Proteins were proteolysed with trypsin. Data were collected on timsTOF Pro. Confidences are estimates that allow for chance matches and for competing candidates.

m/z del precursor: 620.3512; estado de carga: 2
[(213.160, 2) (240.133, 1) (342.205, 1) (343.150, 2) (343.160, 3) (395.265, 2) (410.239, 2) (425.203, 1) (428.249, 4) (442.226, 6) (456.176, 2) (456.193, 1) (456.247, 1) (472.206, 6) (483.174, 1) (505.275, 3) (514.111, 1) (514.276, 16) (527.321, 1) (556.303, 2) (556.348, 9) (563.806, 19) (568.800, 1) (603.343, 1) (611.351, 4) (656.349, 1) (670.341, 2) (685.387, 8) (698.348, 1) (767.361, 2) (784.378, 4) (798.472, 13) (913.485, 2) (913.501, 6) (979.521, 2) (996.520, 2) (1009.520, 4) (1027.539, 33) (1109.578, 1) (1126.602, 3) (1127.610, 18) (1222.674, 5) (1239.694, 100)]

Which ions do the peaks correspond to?
y(4)+: 428.249
y(5)+ +K: 556.348
y(6)+ +E: 685.387
y(7)+ +L: 798.472
y(8)+ +D: 913.501
y(9)+ +N: 1027.539
y(9)++: 514.276
y(10)+ +V: 1126.602
y(10)++: 563.806
b(2)+ +IV: 213.160
b(4)+ +ND: 442.226
b(9)+: 996.520
y(4)-H2O+: 410.239
y(9)-H2O+: 1009.520
y(9)-H2O++: 505.275
y(10)-NH3+: 1109.578
b(4)-NH3+: 425.203
b(9)-NH3+: 979.521
precursor-H2O++: 611.351
precursor+: 1239.694
NDL internal: 343.160
NDLE internal: 472.206

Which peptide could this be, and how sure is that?
  IVNDLEKPSPK - 0.99